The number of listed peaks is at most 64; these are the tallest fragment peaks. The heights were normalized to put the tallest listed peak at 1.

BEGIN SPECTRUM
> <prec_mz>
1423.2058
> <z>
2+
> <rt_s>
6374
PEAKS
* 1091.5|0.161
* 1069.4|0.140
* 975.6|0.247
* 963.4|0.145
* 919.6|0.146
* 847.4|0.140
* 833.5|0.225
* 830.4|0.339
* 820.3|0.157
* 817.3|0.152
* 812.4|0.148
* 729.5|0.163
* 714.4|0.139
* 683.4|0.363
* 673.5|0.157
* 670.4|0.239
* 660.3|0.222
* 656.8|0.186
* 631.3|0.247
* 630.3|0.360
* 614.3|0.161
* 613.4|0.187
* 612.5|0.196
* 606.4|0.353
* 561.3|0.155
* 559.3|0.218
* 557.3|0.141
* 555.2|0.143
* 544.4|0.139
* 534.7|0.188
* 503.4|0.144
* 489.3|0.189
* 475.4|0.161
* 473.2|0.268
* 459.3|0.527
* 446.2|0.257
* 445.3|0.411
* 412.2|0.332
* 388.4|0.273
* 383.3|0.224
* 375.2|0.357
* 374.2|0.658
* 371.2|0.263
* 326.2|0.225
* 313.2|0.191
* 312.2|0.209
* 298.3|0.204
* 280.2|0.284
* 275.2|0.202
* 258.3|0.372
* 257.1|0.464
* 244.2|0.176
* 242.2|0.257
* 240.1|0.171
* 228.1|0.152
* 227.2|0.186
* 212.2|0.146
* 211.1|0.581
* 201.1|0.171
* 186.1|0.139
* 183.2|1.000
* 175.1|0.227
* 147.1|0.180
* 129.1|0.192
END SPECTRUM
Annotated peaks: y1 (147.1), y2 (275.2), y3 (388.4), y4 (459.3), y5 (606.4), y7 (833.5), y9 (975.6), b2 (201.1), b3 (298.3), b8 (830.4), y1-H2O (129.1), y2-H2O (257.1), b2-H2O (183.2), b3-H2O (280.2), b8-H2O (812.4), a4 (383.3)
Possible peptides:
* VTPIYANASFVFNDTDDAANLFALQK, 90%
Elemental formula: C130H193N31O41
Explained intensity: 32%
Bond coverage: 10 of 25
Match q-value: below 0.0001
From protein: O-acetylhomoserine/O-acetylserine sulfhydrylase (MSMEI_0232, I7FCS7)
Organism: Mycolicibacterium smegmatis

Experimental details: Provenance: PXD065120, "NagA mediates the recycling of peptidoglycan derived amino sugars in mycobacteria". Sample origin: Mycolicibacterium smegmatis. Sample conditions: material: whole cells; medium: Middlebrook 7H9; time: mid-exponential phase (OD600 0.8); genotype: wild type. Digested with trypsin. Instrument = Orbitrap Fusion. Fragments were measured at unit resolution, so match them within 0.5 m/z.